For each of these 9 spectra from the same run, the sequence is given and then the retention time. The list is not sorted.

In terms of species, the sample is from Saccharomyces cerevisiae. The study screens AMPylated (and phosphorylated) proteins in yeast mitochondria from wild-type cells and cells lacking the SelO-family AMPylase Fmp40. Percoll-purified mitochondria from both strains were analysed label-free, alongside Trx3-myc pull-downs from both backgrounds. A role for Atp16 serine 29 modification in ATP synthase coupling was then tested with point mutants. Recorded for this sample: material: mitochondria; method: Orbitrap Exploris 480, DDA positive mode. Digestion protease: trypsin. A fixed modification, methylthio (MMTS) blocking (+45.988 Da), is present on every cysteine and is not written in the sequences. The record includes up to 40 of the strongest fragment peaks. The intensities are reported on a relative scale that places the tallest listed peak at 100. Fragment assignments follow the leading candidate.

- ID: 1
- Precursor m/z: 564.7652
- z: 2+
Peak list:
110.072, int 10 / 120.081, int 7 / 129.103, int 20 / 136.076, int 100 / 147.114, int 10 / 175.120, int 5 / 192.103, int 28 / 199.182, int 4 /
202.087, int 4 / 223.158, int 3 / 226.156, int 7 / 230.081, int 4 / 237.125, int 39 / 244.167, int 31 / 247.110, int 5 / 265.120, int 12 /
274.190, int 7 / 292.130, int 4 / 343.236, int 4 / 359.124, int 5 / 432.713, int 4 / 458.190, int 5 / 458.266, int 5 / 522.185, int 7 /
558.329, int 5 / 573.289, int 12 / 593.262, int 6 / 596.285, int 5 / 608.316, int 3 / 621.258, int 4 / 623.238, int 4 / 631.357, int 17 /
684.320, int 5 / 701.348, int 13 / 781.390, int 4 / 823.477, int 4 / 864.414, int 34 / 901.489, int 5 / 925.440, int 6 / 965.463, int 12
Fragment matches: 129.10 y1-H2O, 136.08 imm(Y), 147.11 y1, 226.16 y2-H2O, 237.13 a2, 244.17 y2, 247.11 b2-H2O, 265.12 b2, 292.13 internal-YQ, 343.24 y3, 359.12 internal-QDD, 432.71 y7++, 458.19 internal-QDDV, 458.27 y4, 522.19 internal-YQDD, 573.29 y5, 684.32 y6-NH3, 701.35 y6, 864.41 y7, 965.46 y8
Interpretation: YTYQDDVPK [0.99]
tR = 22.9 min

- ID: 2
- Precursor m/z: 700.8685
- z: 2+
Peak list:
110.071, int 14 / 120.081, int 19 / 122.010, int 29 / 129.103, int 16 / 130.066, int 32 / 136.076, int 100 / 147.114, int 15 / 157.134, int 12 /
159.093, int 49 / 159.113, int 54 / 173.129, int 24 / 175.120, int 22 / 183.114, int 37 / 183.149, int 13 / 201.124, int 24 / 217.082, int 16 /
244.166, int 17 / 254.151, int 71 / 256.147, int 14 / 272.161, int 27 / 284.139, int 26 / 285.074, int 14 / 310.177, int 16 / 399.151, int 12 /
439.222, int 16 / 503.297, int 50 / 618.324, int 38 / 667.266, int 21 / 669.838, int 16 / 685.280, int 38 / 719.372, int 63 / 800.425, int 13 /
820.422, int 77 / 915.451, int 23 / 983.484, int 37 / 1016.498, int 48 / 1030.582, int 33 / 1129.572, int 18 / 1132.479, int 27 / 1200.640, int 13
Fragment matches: 120.08 imm(F), 129.10 y1-H2O, 136.08 imm(Y), 147.11 y1, 173.13 a2, 183.11 b2-H2O, 201.12 b2, 244.17 a3, 254.15 b3-H2O, 272.16 b3, 310.18 y2, 439.22 y3, 800.43 y6, 915.45 y7, 1016.50 y8
Interpretation: LSALTDTFIEYK [0.99]
tR = 58.9 min

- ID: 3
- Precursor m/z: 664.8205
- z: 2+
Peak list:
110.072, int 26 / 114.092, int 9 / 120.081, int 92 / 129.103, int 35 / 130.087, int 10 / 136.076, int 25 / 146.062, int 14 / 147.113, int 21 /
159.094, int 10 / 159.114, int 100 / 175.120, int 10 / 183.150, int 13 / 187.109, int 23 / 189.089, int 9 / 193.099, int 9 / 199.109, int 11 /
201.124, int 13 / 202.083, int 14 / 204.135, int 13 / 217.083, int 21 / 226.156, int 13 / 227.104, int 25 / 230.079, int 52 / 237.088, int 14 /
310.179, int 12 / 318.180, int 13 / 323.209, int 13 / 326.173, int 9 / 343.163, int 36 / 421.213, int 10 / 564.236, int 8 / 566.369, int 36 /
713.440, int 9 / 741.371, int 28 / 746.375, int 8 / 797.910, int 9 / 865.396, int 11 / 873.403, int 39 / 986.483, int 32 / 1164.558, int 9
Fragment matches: 120.08 imm(F), 129.10 y1-H2O, 130.09 y1-NH3, 136.08 imm(Y), 147.11 y1, 202.08 a2, 230.08 b2, 310.18 y2, 343.16 b3, 421.21 y3-H2O, 873.40 y7, 986.48 y8
Interpretation: NDIISAFEEYK [0.99]
tR = 65.5 min

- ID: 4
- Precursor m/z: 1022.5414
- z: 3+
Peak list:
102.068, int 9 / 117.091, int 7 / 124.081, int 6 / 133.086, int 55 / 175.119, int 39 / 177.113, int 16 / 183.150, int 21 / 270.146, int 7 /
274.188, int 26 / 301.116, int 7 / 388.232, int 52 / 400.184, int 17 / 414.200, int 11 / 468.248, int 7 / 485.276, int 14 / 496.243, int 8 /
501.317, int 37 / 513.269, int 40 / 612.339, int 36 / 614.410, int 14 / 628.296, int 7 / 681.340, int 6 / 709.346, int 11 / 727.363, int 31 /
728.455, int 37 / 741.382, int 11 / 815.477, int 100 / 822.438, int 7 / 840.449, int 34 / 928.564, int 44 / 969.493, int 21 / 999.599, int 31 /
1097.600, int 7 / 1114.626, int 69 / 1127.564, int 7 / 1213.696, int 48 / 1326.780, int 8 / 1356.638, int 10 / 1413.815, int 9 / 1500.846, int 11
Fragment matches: 175.12 y1, 274.19 y2, 301.12 internal-GDQ, 388.23 y3, 400.18 b4, 414.20 internal-GDQI, 485.28 a5, 496.24 b5-NH3, 501.32 y4, 513.27 b5, 612.34 b6, 727.36 b7, 815.48 y7, 822.44 b8-H2O, 840.45 b8, 928.56 y8, 969.49 b9, 999.60 y9, 1097.60 y10-NH3, 1114.63 y10, 1127.56 b11, 1213.70 y11, 1326.78 y12, 1413.82 y13, 1500.85 y14
Interpretation: VGDQIVDIEGTGNGPISSLVDALSNLLNVR [0.99]
tR = 86.0 min

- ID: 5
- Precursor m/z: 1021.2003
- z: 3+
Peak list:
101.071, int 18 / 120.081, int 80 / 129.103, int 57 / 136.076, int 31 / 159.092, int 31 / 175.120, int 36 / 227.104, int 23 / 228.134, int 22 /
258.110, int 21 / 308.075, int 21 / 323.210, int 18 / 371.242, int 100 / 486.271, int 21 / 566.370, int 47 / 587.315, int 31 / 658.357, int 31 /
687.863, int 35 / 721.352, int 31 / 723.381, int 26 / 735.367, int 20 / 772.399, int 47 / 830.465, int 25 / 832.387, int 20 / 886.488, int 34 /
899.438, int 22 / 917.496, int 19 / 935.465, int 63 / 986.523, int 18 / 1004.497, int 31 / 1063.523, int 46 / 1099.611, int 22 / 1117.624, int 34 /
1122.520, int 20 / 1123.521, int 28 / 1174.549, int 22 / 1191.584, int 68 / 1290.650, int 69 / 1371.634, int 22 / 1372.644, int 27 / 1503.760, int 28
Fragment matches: 101.07 imm(Q), 136.08 imm(Y), 175.12 y1, 228.13 internal-IN, 258.11 internal-QE, 371.24 y3, 486.27 y4, 587.32 y5, 658.36 y6, 687.86 b13++, 723.38 b14++, 772.40 y7, 830.47 b8, 886.49 b17++, 917.50 b9, 935.47 y8, 986.52 b10-H2O, 1063.52 y9, 1099.61 b11-H2O, 1117.62 b11, 1174.55 y10-NH3, 1191.58 y10, 1290.65 y11, 1503.76 y13
Interpretation: KLTADTSLSSIQEAINVVQQYNATDPVR [0.99]
tR = 85.3 min

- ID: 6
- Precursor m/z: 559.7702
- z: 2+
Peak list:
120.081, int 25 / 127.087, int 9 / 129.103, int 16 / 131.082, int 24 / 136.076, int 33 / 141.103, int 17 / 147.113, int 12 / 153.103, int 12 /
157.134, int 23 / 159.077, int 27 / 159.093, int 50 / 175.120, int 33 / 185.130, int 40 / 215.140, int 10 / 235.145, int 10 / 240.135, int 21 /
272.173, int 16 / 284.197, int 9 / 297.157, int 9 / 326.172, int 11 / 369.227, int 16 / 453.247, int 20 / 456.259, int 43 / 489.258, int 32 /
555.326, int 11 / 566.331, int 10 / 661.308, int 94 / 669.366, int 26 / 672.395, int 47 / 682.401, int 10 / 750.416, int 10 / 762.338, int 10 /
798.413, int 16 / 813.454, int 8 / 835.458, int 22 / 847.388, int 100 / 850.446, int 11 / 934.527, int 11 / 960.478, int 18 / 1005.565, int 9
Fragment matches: 131.08 a2, 157.13 internal-AL-CO, 159.08 b2, 159.09 imm(W), 175.12 y1, 185.13 internal-AL, 489.26 y3, 661.31 y5, 847.39 y6, 960.48 y7
Interpretation: SALWGDWQR [0.99]
tR = 53.8 min

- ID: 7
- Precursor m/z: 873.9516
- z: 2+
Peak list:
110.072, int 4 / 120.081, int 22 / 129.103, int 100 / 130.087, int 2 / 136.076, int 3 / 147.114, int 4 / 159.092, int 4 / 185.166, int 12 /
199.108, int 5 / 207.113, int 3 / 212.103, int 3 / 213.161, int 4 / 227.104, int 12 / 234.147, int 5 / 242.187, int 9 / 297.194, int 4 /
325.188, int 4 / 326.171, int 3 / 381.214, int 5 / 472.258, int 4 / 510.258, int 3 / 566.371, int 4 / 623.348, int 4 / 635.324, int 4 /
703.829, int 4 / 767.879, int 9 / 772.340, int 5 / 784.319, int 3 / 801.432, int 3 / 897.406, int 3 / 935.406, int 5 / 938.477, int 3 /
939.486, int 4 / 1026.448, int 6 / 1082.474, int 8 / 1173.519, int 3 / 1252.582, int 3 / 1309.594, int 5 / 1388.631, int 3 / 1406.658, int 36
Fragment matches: 120.08 imm(F), 129.10 y1-H2O, 130.09 y1-NH3, 136.08 imm(Y), 147.11 y1, 185.17 a2, 212.10 internal-PGG, 213.16 b2, 234.15 y2, 242.19 internal-LK, 325.19 internal-PGGI, 381.21 y3, 472.26 internal-PGGIF, 510.26 y4, 623.35 y5, 635.32 internal-PGGIFY, 703.83 y12++, 767.88 y13++, 772.34 y6, 935.41 y7, 1082.47 y8, 1252.58 y10, 1309.59 y11, 1388.63 y12-H2O, 1406.66 y12
Interpretation: VLKPGGIFYCLEFSK [0.99]
tR = 80.1 min

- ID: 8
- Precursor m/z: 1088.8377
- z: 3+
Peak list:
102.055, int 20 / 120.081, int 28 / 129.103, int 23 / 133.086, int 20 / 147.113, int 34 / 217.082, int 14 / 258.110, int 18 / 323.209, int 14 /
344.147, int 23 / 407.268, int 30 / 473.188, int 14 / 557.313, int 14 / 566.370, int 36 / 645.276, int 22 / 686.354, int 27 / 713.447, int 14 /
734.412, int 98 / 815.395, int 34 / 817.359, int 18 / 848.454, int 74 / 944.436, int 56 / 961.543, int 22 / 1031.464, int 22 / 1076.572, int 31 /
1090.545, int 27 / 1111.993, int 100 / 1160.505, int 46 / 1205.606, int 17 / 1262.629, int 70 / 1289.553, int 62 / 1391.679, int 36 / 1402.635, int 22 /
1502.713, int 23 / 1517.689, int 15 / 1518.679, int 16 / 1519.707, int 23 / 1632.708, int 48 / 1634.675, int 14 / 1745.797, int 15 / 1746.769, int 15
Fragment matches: 102.06 imm(E), 120.08 b2-NH3++, 129.10 y1-H2O, 147.11 y1, 217.08 internal-ES, 258.11 internal-QE, 344.15 internal-LDD, 407.27 y3, 473.19 internal-ELDD, 557.31 b5, 645.28 b11++, 686.35 b6, 734.41 y6, 815.40 b7, 848.45 y7, 944.44 b8, 961.54 y8, 1031.46 b9, 1076.57 y9, 1160.51 b10, 1205.61 y10, 1262.63 y11, 1289.55 b11, 1391.68 y12, 1402.64 b12, 1502.71 y13-NH3, 1517.69 b13, 1518.68 b13 13C, 1519.71 y13, 1632.71 b14, 1745.80 b15
Interpretation: RVEATEEESEELDDIQEGEDINPTEFLK [0.99]
tR = 66.3 min

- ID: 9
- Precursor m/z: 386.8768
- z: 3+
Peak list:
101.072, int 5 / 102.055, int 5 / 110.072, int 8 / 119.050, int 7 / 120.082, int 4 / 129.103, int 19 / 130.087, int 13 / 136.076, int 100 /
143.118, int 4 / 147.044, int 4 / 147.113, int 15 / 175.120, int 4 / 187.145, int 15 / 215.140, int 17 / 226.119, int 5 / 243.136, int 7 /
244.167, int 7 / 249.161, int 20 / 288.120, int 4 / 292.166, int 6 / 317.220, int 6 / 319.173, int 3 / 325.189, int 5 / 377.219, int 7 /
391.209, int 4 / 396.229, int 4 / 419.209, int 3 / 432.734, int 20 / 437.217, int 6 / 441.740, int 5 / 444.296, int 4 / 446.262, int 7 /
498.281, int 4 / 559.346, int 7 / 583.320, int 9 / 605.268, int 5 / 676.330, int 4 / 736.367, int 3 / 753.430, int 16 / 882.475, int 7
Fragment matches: 102.06 imm(E), 110.07 imm(H), 129.10 y1-H2O, 130.09 y1-NH3, 136.08 imm(Y), 147.11 y1, 215.14 internal-LE-CO, 243.14 internal-LE, 249.16 a2, 292.17 y5++, 317.22 y3, 377.22 y7++, 432.73 y8-H2O++, 437.22 internal-EGLH, 441.74 y8++, 446.26 y4, 498.28 y9++, 583.32 y5, 753.43 y7, 882.48 y8
Interpretation: YLEGLHEGLK [0.99]
tR = 28.1 min